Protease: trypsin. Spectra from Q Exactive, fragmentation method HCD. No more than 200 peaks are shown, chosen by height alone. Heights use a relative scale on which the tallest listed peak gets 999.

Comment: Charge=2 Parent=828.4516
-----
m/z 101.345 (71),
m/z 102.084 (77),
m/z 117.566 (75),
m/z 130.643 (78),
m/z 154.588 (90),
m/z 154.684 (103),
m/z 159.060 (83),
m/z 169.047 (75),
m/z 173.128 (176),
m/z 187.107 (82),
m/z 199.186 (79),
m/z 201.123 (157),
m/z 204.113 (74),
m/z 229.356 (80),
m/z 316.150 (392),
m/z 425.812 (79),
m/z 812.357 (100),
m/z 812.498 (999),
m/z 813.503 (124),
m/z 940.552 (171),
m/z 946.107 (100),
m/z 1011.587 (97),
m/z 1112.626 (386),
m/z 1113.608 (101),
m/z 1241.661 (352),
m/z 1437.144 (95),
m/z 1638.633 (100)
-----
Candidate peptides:
1. TVDVETAQPVLTLNR (0.99)
PTMs: none | Molecular formula: C71H122N20O25 | Precursor error: -0.2 ppm | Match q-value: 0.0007 | Observed mass: 1654.889 Da | Stretches of unproven order: T1-V2, P9-R15
Interpreted peaks: y7 = 812.498; b3 = 316.150; y10 = 1112.626; y11 = 1241.661; a2 = 173.128; y8 = 940.552; b2 = 201.123; y7 13C = 813.503; y9 = 1011.587